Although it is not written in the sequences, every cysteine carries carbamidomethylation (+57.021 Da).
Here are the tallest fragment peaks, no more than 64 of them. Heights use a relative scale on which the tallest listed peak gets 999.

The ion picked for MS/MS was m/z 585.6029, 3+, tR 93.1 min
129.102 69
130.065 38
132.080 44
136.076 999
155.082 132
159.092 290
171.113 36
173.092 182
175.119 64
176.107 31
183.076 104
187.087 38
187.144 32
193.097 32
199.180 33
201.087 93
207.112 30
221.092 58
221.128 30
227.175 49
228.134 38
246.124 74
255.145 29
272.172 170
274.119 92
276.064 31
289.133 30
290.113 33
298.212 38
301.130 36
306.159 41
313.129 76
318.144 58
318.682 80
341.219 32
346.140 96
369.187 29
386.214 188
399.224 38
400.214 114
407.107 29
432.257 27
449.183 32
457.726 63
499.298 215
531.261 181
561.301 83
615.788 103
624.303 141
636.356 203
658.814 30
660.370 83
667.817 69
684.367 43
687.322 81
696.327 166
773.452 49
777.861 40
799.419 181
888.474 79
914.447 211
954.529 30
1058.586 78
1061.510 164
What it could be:
  EAYGSWFDYHLNPR	99%
Formula: C82H107N21O23; Theoretical neutral mass: 1753.7849 Da; Precursor mass error: +1.1 ppm; Bond coverage: 12 of 13; Protein: Phospholipase B-like (NEMVEDRAFT_v1g167825, A7S8R6); Position in protein: 373-386; Organism: Nematostella vectensis
Fragment ions:
136.076 Imm-Y
159.092 Imm-W
173.092 a2
175.119 y1
183.076 b2-H2O
193.097 internal YG-CO
201.087 b2
221.092 internal YG
228.134 internal LN
246.124 internal SW-CO
255.145 y2-NH3
272.172 y2
274.119 internal SW
301.130 internal YH
318.682 y5^2
346.140 b3-H2O
369.187 y3-NH3
386.214 y3
400.214 y6^2
449.183 internal WFD
457.726 y7^2
499.298 y4
531.261 y8^2
615.788 y9-NH3^2
624.303 y9^2
636.356 y5
658.814 y10-H2O^2
667.817 y10^2
687.322 y11-H2O^2
696.327 y11^2
777.861 y12^2
799.419 y6
914.447 y7
1061.510 y8

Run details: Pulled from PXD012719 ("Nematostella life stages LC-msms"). Sample from Nematostella vectensis. Proteolysis was carried out with trypsin. Spectra were recorded on Q Exactive using HCD fragmentation.